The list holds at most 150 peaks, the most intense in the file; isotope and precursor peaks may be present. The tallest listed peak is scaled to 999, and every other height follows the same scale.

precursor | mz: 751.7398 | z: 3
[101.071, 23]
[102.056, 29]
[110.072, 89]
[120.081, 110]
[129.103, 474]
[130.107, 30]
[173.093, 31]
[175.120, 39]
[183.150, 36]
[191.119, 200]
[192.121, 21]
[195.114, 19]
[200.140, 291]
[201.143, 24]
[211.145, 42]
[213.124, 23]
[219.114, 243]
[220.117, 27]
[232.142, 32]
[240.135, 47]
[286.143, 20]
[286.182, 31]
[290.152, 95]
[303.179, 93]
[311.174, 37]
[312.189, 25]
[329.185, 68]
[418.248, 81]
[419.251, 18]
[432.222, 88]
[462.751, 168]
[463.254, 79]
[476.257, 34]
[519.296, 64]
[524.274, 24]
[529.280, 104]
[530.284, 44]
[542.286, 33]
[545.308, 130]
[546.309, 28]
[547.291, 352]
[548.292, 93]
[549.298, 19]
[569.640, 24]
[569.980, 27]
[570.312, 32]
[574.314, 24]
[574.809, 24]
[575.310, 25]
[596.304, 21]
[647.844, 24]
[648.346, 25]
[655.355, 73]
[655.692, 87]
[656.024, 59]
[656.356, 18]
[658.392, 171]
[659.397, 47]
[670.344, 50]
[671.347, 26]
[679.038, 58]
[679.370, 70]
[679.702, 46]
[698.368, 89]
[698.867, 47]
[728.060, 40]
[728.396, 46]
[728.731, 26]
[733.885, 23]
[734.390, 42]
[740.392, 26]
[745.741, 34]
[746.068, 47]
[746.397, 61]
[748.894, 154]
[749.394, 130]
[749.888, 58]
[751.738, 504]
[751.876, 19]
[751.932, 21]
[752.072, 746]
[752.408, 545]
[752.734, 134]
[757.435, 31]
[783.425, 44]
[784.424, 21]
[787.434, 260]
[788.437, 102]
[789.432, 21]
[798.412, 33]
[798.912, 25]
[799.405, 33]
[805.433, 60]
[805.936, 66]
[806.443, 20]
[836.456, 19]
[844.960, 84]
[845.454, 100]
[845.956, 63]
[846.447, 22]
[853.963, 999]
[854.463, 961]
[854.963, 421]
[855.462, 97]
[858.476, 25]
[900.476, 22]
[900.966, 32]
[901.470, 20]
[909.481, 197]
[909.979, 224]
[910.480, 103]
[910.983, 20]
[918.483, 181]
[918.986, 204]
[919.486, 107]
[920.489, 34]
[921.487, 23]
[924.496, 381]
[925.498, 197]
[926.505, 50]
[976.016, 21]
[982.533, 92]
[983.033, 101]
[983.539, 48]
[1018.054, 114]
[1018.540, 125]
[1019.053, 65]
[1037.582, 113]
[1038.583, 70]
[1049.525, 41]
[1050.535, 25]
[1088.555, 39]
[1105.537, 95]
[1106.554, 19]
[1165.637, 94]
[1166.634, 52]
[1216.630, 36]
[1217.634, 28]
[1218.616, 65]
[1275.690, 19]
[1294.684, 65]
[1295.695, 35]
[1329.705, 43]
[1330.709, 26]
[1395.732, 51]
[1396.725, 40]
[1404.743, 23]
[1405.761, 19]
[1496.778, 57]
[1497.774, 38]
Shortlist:
#1 AFAKEPLTTEQIHELLEAGR, almost certain
Modified residues: none; Formula: C100H161N27O32; Theoretical neutral mass: 2252.1801 Da; Mass error: +7.7 ppm; Bonds covered: 19 of 19; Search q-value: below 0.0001; Protein match: Nitroreductase domain-containing protein (C3Y92_12475, A0A4P6HLW1); Order not shown by the fragments: none
Peaks accounted for: 101.071 imm Q, 102.056 imm E, 110.072 imm H, 120.081 imm F, 175.120 y1, 183.150 int PL-CO, 191.119 a2, 192.121 a2+i, 200.140 int AK, 201.143 int AK+i, 211.145 int PL, 219.114 b2, 220.117 b2+i, 232.142 y2, 290.152 b3, 303.179 y3, 311.174 int AKE-H2O, 329.185 int AKE, 418.248 b4, 419.251 b4+i, 432.222 y4, 462.751 y8²⁺, 463.254 y8²⁺+i, 519.296 y9²⁺, 529.280 b5-H2O, 530.284 b5-H2O+i, 542.286 int PLTTE, 545.308 y5, 546.309 y5+i, 547.291 b5, 548.292 b5+i, 549.298 b5+2i, 574.314 y10-H2O²⁺, 574.809 y10-NH3²⁺, 575.310 y10-NH3²⁺+i, 647.844 y11²⁺, 648.346 y11²⁺+i, 655.355 y17³⁺, 655.692 y17³⁺+i, 656.024 y17³⁺+2i, 656.356 y17³⁺+3i, 658.392 y6, 659.397 y6+i, 670.344 int PLTTEQ, 671.347 int PLTTEQ+i, 679.038 y18³⁺, 679.370 y18³⁺+i, 679.702 y18³⁺+2i, 698.368 y12²⁺, 698.867 y12²⁺+i, 728.060 y19³⁺, 728.396 y19³⁺+i, 728.731 y19³⁺+2i, 733.885 b13²⁺, 745.741 p-H2O³⁺, 748.894 y13²⁺, 749.394 y13²⁺+i, 751.738 p³⁺, 752.072 p³⁺+i, 752.408 p³⁺+2i, 757.435 b7, 787.434 y7, 788.437 y7+i, 798.412 b14²⁺, 798.912 b14²⁺+i, 805.433 y14²⁺, 805.936 y14²⁺+i, 806.443 y14²⁺+2i, 844.960 y15-H2O²⁺, 845.454 y15-NH3²⁺, 845.956 y15-NH3²⁺+i, 846.447 b15-NH3²⁺, 853.963 y15²⁺, 854.463 y15²⁺+i, 854.963 y15²⁺+2i, 855.462 y15²⁺+3i, 858.476 b8, 909.481 y16-H2O²⁺, 909.979 y16-H2O²⁺+i, 910.480 y16-H2O²⁺+2i, 910.983 y16-H2O²⁺+3i, 918.483 y16²⁺, 918.986 y16²⁺+i, 919.486 y16²⁺+2i, 924.496 y8, 925.498 y8+i, 926.505 y8+2i, 976.016 b17²⁺, 982.533 y17²⁺, 983.033 y17²⁺+i, 983.539 y17²⁺+2i, 1018.054 y18²⁺, 1037.582 y9, 1038.583 y9+i, 1165.637 y10, 1166.634 y10+i, 1216.630 b11, 1217.634 b11+i, 1294.684 y11, 1295.695 y11+i, 1329.705 b12, 1330.709 b12+i, 1395.732 y12, 1396.725 y12+i, 1496.778 y13, 1497.774 y13+i

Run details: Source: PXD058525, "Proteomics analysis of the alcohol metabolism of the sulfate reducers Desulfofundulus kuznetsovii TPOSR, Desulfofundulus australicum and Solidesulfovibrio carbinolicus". Conditions of this sample: material: cells; genotype: wild type; treatment: electron donor: methanol; dose: 20 mM; medium: sulfate basal medium with cobalt and vitamin B12; time: mid-exponential phase. Proteolytic enzyme: trypsin. Mass spectrometer: Orbitrap Exploris 480. Fragmentation method: HCD.